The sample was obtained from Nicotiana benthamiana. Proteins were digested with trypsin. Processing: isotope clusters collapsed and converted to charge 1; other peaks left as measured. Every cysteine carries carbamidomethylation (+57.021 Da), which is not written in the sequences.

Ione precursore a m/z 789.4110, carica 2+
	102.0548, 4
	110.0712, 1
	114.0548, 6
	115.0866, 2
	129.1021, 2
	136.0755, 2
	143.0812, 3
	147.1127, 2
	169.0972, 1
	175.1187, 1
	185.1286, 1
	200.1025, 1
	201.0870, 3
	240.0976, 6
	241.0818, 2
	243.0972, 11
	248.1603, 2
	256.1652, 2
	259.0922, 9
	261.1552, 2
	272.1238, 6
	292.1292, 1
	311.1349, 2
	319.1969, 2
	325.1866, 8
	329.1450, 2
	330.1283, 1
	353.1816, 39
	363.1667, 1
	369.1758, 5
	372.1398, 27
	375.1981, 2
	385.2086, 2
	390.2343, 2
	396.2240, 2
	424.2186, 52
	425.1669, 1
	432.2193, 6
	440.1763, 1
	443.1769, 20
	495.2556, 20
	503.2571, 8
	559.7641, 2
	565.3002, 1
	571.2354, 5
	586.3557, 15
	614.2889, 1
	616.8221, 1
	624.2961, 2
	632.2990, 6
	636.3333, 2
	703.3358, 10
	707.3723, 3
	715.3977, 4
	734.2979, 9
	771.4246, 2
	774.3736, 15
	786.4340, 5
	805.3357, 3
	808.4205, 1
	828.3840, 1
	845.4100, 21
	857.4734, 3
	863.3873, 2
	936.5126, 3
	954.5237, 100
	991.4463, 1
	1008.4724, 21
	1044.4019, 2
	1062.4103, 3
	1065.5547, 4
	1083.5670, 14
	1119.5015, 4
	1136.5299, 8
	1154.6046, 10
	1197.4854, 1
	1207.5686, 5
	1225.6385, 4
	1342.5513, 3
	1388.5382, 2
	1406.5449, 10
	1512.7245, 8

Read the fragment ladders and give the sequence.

Neutral mass 1576.807 Da (precursor m/z 789.4110, 2+).

From the C-terminus, the y series, with water plus one proton (19.018) as its origin:
y1 147.1127: +128.0949 = K
y2 248.1603: +101.0476 = T
y3 319.1969: +71.0366 = A
y4 390.2343: +71.0374 = A
y6 586.3557: +196.1214 = possibly P + V (order not shown)
y7 715.3977: +129.0420 = E
y8 786.4340: +71.0363 = A
y9 857.4734: +71.0394 = A
y10 954.5237: +97.0503 = P
y11 1083.5670: +129.0433 = E
y12 1154.6046: +71.0376 = A
y13 1225.6385: +71.0339 = A
Step from the last y ion to MH+: 352.18 = a gap, left open

For the b series, read from the N-terminus and start from a proton (1.007):
b? 240.0976: +239.0903 = a gap, left open
b? 353.1816: +113.0840 = L/I
b? 424.2186: +71.0370 = A
b? 495.2556: +71.0370 = A
b? 624.2961: +129.0405 = E

Sequence with mass gaps: (239.0903 Da)LAAEPAAE(196.1214 Da)AATK. Each L may be isoleucine.

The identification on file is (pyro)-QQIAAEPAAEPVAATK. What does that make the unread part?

(pyro)-QQ accounts for the 239.0903 gap (calc. 239.091).
PV accounts for the 196.1214 gap (calc. 196.121).
The peptide's calculated mass is 1576.810 Da.

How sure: confident, 99%
Peaks accounted for: 102.05 [imm(E)], 115.09 [internal-AA-CO], 129.10 [y1-H2O], 143.08 [internal-AA], 147.11 [y1], 169.10 [internal-PA], 185.13 [internal-IA], 201.09 [internal-AE], 240.10 [b2], 248.16 [y2], 256.17 [internal-IAA], 272.12 [internal-AAE], 319.20 [y3], 325.19 [a3], 353.18 [b3], 369.18 [internal-AAEP], 385.21 [y8-NH3 2+], 390.23 [y4], 396.22 [a4], 424.22 [b4], 495.26 [b5], 565.30 [internal-PAAEPV], 586.36 [y6], 624.30 [b6], 703.34 [b7-H2O], 715.40 [y7], 774.37 [b8-H2O], 786.43 [y8], 845.41 [b9-H2O], 857.47 [y9], 936.51 [y10-H2O], 954.52 [y10], 1065.55 [y11-H2O], 1083.57 [y11], 1154.60 [y12], 1225.64 [y13]